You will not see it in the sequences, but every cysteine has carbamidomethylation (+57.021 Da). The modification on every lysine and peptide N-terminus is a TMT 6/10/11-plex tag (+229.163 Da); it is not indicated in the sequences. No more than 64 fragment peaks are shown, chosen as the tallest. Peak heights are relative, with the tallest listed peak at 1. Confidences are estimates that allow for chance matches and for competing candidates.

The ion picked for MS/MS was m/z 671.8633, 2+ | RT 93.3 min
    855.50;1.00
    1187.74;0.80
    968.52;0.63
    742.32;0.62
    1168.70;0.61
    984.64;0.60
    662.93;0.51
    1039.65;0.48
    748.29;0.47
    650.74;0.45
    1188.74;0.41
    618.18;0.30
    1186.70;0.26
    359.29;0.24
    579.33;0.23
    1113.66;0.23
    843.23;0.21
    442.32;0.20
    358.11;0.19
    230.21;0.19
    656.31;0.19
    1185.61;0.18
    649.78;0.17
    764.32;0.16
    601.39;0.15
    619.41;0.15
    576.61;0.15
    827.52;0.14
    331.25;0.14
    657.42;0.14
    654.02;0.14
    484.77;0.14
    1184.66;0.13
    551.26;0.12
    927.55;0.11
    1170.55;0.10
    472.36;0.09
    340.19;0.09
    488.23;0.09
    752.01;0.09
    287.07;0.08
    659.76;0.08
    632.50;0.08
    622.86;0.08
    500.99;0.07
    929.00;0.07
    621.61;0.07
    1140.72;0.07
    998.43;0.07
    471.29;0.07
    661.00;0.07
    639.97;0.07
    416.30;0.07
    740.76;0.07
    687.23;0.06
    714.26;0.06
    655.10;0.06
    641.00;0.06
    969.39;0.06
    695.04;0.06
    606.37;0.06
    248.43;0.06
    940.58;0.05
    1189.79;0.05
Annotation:
y4 488.23
y5 +L 601.39
y6 +Y 764.32
y7 +Y 927.55
y8 +G 984.64
b1 +E 359.29
b2 +G 416.30
b3 +Y 579.33
b4 +Y 742.32
b5 +L 855.50
b6 +L 968.52
b7 +A 1039.65
b8 +E 1168.70
y4-NH3 471.29
a1 331.25
a3 551.26
a5 827.52
a6 940.58
a8 1140.72
precursor-H2O^2 662.93
b6 13C 969.39
Leading candidate: EGYYLLAER
Confidence in the match: 0.99
Modified residues: only the fixed ones | Molecular formula: C59[13C]4H96N13[15N]O18 | Explained intensity: 48% | Bond coverage: 8 of 8 | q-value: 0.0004 | Protein's organism: Paratrimastix pyriformis | Neutral mass: 1341.712 Da

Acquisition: Organism: Paratrimastix pyriformis. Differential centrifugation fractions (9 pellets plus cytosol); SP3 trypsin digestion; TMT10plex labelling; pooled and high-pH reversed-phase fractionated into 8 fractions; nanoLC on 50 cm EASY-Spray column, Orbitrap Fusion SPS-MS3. Conditions of this sample: material: cells; tmt channels: differential centrifugation subcellular fractions (LOPIT). Peptides were generated by digestion with trypsin. Measured on Orbitrap Fusion (CID). Fragment masses are of low resolution, good to about 0.5 m/z.